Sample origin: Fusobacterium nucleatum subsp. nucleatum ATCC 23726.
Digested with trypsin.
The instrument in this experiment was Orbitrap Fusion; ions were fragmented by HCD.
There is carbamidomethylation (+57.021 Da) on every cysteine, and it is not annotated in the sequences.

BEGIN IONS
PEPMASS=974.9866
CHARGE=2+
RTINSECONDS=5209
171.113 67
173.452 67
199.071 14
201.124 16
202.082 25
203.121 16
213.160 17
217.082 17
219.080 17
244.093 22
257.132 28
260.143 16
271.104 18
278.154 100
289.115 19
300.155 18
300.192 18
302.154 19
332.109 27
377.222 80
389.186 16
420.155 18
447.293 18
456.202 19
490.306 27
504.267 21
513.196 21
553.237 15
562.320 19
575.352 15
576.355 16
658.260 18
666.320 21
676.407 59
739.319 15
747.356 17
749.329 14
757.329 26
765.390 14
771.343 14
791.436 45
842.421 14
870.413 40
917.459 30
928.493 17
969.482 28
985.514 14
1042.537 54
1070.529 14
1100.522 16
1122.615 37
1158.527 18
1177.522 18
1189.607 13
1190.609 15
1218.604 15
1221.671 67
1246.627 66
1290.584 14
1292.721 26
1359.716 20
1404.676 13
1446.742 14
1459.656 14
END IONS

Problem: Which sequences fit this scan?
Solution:
* VAMSNSLGFGGHN(deam)SVIVMK (prob. 0.99)

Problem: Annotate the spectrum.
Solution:
| m/z | ion |
|---|---|
| 278.154 | y2 |
| 377.222 | y3 |
| 171.113 | b2 |
| 1246.627 | y12 |
| 676.407 | y6 |
| 1042.537 | y10 |
| 791.436 | y7 |
| 490.306 | y4 |
| 1359.716 | y13 |
| 289.115 | SNS internal |
| 302.154 | b3 |
| 420.155 | MSNS internal |
| 1158.527 | b12 |
| 271.104 | SNS-H2O internal |
| 300.192 | SVI internal |
| 928.493 | y8 |
| 389.186 | b4 |
| 260.143 | y2-H2O |
| 1190.609 | y11 M+1 |
| 1446.742 | y14 |
| 985.514 | y9 |
| 1459.656 | b15 |
| 1189.607 | y11 |

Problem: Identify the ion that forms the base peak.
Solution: m/z 278.154 is y2: the last 2 residues (MK), charge 1+.

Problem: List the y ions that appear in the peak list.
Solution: y2, y3, y4, y6, y7, y8, y9, y10, y11, y12, y13 and y14.